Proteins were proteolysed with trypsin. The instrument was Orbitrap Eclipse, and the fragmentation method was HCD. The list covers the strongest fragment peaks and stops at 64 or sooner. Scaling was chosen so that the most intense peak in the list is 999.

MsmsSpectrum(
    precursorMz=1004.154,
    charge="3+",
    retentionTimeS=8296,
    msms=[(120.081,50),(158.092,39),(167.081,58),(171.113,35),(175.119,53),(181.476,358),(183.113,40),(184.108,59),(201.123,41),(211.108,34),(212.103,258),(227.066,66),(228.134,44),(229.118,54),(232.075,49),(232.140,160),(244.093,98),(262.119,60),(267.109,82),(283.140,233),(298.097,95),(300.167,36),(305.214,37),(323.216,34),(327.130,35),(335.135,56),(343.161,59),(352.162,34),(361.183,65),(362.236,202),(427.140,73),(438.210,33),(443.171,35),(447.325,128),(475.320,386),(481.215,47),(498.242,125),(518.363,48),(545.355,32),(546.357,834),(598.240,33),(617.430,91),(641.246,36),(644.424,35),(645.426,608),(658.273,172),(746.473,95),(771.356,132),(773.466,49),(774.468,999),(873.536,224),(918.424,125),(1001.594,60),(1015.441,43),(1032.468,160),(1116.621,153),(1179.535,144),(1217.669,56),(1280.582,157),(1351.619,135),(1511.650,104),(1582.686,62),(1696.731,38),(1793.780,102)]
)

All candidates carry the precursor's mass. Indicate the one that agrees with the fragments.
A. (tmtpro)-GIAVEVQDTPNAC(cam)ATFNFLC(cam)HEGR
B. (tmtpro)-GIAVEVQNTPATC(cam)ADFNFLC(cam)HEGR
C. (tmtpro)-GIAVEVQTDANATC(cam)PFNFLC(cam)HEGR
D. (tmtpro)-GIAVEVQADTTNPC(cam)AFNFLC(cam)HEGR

Candidate A: (tmtpro)-GIAVEVQDTPNAC(cam)ATFNFLC(cam)HEGR. Matches (b and y ions) = 24 for A, 16 for B, 18 for C and 16 for D.

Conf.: 0.99
Labelled peaks: {"y1": 175.119, "y2": 232.140, "y3": 361.183, "y4": 498.242, "y5": 658.273, "y6": 771.356, "y7": 918.424, "y8": 1032.468, "y9": 1179.535, "y10": 1280.582, "y11": 1351.619, "y12": 1511.650, "y13": 1582.686, "y14": 1696.731, "y15": 1793.780, "b1": 362.236, "b2": 475.320, "b3": 546.357, "b4": 645.426, "b5": 774.468, "b6": 873.536, "b7": 1001.594, "b8": 1116.621, "b9": 1217.669, "y1-NH3": 158.092, "y4-NH3": 481.215, "y5-NH3": 641.246, "y8-NH3": 1015.441, "a2": 447.325, "a3": 518.363, "a4": 617.430, "a5": 746.473, "AV internal": 171.113, "PN-CO internal": 184.108, "VE-CO internal": 201.123, "VE-H2O internal": 211.108, "PN internal": 212.103, "VQ internal": 228.134, "VE internal": 229.118, "AC(cam) internal": 232.075, "QD internal": 244.093, "FN internal": 262.119, "HE internal": 267.109, "PNA internal": 283.140, "C(cam)H internal": 298.097, "VQD internal": 343.161, "C(cam)HE internal": 427.140, "PNAC(cam) internal": 443.171, "Imm-F": 120.081, "cleaved tag": 305.214}